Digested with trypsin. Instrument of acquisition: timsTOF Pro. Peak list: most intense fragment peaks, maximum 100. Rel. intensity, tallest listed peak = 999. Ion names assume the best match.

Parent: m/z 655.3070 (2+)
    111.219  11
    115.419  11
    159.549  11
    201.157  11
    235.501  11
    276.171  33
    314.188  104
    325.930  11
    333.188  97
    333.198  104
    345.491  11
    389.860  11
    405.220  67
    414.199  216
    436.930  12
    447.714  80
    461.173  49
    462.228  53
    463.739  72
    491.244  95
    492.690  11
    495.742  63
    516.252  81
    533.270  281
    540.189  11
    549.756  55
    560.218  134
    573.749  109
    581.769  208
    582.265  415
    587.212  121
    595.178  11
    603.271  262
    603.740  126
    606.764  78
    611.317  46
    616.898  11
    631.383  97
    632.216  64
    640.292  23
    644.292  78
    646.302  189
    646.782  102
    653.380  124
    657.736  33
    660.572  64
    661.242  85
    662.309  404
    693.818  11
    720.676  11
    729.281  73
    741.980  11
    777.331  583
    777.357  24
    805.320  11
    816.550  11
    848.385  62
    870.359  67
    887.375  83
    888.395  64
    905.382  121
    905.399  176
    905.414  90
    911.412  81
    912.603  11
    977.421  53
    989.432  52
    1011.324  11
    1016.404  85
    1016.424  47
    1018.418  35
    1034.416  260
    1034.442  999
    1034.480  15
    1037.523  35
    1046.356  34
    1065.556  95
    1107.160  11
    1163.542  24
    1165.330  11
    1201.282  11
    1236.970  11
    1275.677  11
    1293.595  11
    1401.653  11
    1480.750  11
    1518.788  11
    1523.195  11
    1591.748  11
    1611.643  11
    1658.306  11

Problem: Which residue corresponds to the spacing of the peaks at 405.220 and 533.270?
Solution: The interval measures 128.050 and matches glutamine (Q), residue mass 128.059.

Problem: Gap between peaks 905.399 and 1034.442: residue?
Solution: The spacing comes out at 129.043. That corresponds to glutamate (E), residue mass 129.043.

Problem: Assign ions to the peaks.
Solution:
y3 +ASR 333.188
y4 +E 462.228
y6 +EA 662.309
y8 +QD 905.399
y9 +E 1034.442
y10^2+ +K 581.769
b2 +FK 276.171
b3 +E 405.220
b4 +Q 533.270
b6 +DE 777.331
b7 +A 848.385
b8 +E 977.421
y6-H2O 644.292
y8-H2O 887.375
y9-H2O 1016.424
b4-NH3 516.252
parent-H2O^2+ 646.302
parent-NH3^2+ 646.782

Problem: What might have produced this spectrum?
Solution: FKEQDEAEASR [0.99]

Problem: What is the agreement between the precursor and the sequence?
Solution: The calculated value is m/z 655.3046, and the resulting error is +3.7 ppm.

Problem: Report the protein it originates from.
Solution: Hsp70 family ATPase (DAPK24_039070, A0AAV5R8L5, Pichia kluyveri), residues 523 to 533.